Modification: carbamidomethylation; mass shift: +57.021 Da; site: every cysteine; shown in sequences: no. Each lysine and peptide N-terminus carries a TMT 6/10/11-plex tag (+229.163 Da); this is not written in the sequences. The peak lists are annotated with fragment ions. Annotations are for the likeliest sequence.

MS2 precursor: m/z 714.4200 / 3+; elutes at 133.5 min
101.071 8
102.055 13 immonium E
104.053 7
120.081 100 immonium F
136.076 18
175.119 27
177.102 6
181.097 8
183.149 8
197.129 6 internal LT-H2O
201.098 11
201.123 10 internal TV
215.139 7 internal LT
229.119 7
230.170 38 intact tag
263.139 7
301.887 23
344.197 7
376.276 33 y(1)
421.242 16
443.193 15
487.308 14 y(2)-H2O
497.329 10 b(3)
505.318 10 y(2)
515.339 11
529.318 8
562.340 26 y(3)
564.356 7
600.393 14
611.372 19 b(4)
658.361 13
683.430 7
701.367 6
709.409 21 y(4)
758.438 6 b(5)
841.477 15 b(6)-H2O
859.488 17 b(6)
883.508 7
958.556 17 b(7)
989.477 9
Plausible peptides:
1. GPINFTVFLTLFGEK, 99%
Modifications: only the fixed ones
Share of listed intensity explained: 59%
Backbone bonds with an ion: 9 of 14
Protein match: Myosin regulatory light chain 2, atrial isoform (Myl7, Q9QVP4)
Location: 83-97
Residues the ladder does not order: G1-I3, F8-L11

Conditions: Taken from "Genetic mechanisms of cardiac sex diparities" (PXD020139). In terms of species, the sample is from Mus musculus. Experimental condition: material: heart; mixed conditions: sexes and strains or genotypes in one TMT set; fraction: 3. Proteolysis was carried out with trypsin. The peptide ions were fragmented by HCD; the mass spectrometer was Q Exactive HF.